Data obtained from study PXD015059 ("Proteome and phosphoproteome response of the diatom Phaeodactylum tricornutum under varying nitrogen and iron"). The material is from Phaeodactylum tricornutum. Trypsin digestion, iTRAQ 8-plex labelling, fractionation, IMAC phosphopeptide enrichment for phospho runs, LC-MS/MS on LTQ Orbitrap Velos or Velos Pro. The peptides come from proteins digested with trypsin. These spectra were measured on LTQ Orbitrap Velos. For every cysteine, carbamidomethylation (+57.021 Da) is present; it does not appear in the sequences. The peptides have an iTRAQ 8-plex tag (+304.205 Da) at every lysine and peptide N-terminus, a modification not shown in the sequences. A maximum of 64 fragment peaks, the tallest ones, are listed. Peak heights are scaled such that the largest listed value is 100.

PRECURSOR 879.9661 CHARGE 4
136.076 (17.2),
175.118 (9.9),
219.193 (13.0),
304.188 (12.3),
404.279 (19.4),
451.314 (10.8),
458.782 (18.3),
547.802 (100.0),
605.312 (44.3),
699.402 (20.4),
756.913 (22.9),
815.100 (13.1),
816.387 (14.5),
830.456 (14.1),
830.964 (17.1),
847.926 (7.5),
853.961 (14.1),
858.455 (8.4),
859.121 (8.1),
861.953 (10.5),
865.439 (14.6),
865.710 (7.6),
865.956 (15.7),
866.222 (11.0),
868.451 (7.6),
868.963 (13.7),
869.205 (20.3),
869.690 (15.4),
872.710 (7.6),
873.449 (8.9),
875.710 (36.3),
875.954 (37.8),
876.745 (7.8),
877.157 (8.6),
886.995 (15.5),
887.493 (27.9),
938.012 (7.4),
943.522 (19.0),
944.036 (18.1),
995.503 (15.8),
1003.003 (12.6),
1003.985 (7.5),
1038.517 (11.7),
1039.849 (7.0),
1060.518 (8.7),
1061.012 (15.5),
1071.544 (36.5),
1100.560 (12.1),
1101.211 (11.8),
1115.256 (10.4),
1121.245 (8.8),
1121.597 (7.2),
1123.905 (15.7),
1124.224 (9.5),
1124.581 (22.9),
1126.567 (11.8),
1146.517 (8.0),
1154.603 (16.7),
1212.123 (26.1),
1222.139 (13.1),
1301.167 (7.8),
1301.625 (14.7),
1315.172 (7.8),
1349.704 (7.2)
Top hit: VEQVRPLVGDDFLLYSGDDGTSLEYLRR
P(correct): 90%
PTMs: only the fixed ones; Molecular formula: C149[13C]7H246N41[15N]O50; Precursor mass error: +4.3 ppm; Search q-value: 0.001; From protein: 4-hydroxy-tetrahydrodipicolinate synthase (PTTT1_LOCUS53308, A0A8J9TFA1)
Identified fragments:
136.076 (17.2) immonium Y,
175.118 (9.9) y1,
219.193 (13.0) unassigned,
304.188 (12.3) y4++,
404.279 (19.4) b1,
451.314 (10.8) unassigned,
458.782 (18.3) b5++,
547.802 (100.0) y9++,
605.312 (44.3) y10++,
699.402 (20.4) b10++,
756.913 (22.9) b11++,
815.100 (13.1) unassigned,
816.387 (14.5) y14++,
830.456 (14.1) b12++,
830.964 (17.1) b12++ M+1,
847.926 (7.5) unassigned,
853.961 (14.1) unassigned,
858.455 (8.4) unassigned,
859.121 (8.1) unassigned,
861.953 (10.5) unassigned,
865.439 (14.6) unassigned,
865.710 (7.6) unassigned,
865.956 (15.7) unassigned,
866.222 (11.0) unassigned,
868.451 (7.6) unassigned,
868.963 (13.7) unassigned,
869.205 (20.3) unassigned,
869.690 (15.4) unassigned,
872.710 (7.6) unassigned,
873.449 (8.9) unassigned,
875.710 (36.3) precursor-NH3++++,
875.954 (37.8) precursor-NH3++++ M+1,
876.745 (7.8) unassigned,
877.157 (8.6) unassigned,
886.995 (15.5) b13++,
887.493 (27.9) b13++ M+1,
938.012 (7.4) unassigned,
943.522 (19.0) b14++,
944.036 (18.1) unassigned,
995.503 (15.8) y26+++,
1003.003 (12.6) y17++,
1003.985 (7.5) unassigned,
1038.517 (11.7) y27+++,
1039.849 (7.0) unassigned,
1060.518 (8.7) y18++,
1061.012 (15.5) y18++ M+1,
1071.544 (36.5) unassigned,
1100.560 (12.1) unassigned,
1101.211 (11.8) unassigned,
1115.256 (10.4) unassigned,
1121.245 (8.8) unassigned,
1121.597 (7.2) unassigned,
1123.905 (15.7) unassigned,
1124.224 (9.5) unassigned,
1124.581 (22.9) unassigned,
1126.567 (11.8) unassigned,
1146.517 (8.0) unassigned,
1154.603 (16.7) b18++,
1212.123 (26.1) b19++,
1222.139 (13.1) unassigned,
1301.167 (7.8) y23++,
1301.625 (14.7) unassigned,
1315.172 (7.8) unassigned,
1349.704 (7.2) unassigned